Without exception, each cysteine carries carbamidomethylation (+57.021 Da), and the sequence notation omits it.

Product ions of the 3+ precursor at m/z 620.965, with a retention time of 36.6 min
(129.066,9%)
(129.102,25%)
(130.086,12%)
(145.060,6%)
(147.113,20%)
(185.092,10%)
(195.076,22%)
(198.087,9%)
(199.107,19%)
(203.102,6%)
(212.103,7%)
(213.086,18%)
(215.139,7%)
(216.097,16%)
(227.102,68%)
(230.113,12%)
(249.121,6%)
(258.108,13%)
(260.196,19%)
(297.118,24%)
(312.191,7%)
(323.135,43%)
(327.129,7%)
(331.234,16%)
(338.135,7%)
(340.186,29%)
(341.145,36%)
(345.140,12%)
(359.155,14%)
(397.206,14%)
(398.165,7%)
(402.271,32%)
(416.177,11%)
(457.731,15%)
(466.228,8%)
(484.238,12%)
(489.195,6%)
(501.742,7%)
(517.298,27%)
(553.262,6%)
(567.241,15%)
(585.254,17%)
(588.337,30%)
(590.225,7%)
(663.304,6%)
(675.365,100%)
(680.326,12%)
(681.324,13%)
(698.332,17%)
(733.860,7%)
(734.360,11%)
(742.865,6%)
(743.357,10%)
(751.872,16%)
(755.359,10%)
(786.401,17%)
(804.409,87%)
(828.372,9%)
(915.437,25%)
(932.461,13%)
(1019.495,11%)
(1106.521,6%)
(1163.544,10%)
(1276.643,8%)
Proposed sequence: ETQPEIGSSQESADAALK, probability 99%
PTMs: none
Formula: C76H125N21O33
Monoisotopic mass: 1859.8749 Da
Explained intensity: 80%
Protein match: Beta-taxilin (TXLNB, Q8N3L3)
Protein's organism: Homo sapiens
Precursor neutral mass: 1859.873 Da
Residues the ladder does not order: E1-Q3, P4-E5
What each peak is:
ion	m/z
y1-H2O	129.102
y1-NH3	130.086
internal GS	145.060
y1	147.113
internal SQ-H2O	198.087
internal PE-CO	199.107
a2	203.102
internal TQ-H2O	212.103
b2-H2O	213.086
internal SQ	216.097
internal PE	227.102
internal TQ	230.113
internal QE	258.108
y2	260.196
internal SQE-H2O	327.129
y3	331.234
internal PEI	340.186
b3-H2O	341.145
internal SQE	345.140
b3	359.155
internal PEIG	397.206
y4	402.271
internal QESA	416.177
y9-H2O++	457.731
internal PEIGS	484.238
y10-NH3++	501.742
y5	517.298
b5-H2O	567.241
b5	585.254
y6	588.337
y7	675.365
b6-H2O	680.326
b6	698.332
y15-H2O++	742.865
y15-NH3++	743.357
y15++	751.872
b7	755.359
y8-H2O	786.401
y8	804.409
y9-NH3	915.437
y9	932.461
y10	1019.495
y11	1106.521
y12	1163.544
y13	1276.643

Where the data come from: Sample species: Homo sapiens. The proteins were cleaved with trypsin. How were the ions fragmented? By HCD.